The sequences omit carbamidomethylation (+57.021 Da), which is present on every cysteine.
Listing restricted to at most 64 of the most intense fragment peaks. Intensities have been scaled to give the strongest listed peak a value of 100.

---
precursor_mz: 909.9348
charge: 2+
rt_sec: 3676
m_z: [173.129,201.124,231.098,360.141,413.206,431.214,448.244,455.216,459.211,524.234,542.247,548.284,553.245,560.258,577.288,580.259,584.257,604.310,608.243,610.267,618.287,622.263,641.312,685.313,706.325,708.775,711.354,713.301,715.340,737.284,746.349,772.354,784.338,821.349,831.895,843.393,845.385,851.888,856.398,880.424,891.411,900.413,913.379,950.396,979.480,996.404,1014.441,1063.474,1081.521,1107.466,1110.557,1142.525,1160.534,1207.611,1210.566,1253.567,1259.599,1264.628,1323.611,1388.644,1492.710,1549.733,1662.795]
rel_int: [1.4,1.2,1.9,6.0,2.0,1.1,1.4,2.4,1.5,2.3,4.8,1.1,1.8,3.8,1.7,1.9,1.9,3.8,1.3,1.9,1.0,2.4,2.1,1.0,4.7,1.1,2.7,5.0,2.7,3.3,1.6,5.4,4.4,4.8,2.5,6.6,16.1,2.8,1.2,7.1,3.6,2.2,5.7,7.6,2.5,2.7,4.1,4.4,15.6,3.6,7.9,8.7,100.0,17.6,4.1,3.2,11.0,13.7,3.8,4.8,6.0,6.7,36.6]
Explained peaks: 448.244 y4, 577.288 y5 +E, 706.325 y6 +E, 821.349 y7 +D, 950.396 y8 +E, 1063.474 y9 +I, 1160.534 y10 +P, 1259.599 y11 +V, 1388.644 y12 +E, 201.124 b2 +TV, 431.214 b4 +TE, 560.258 b5 +E, 1142.525 y10-H2O, 413.206 b4-H2O, 542.247 b5-H2O, 641.312 b6-H2O, 173.129 a2, 231.098 internal TE, 360.141 internal TEE, 455.216 internal EEVP, 459.211 internal VTEE, 584.257 internal PIEDE, 713.301 internal PIEDEE
Putative peptide: TVTEEVPIEDEEAETK
Posterior probability: 99%
From protein: Heat shock protein 90, putative (BN1205_104350, B9QJS4); Protein positions: 294-309; Species: Toxoplasma gondii; Order taken from the database: T1-V2, T3-E4, A13-K16

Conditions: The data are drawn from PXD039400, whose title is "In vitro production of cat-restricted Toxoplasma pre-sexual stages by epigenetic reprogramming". Species listed for the study: Homo sapiens and Toxoplasma gondii RH. Sample conditions: strain: RH AP2XII-1 mAID / AP2XI-2 mAID; material: infected human foreskin fibroblast cells; genotype: AP2XII-1 and AP2XI-2 conditional double knockdown (auxin-inducible degron); treatment: indole-3-acetic acid (AP2 depletion); time: 48 h; medium: DMEM with 10% fetal bovine serum. Digestion enzyme: trypsin. Data acquired on Q Exactive HF.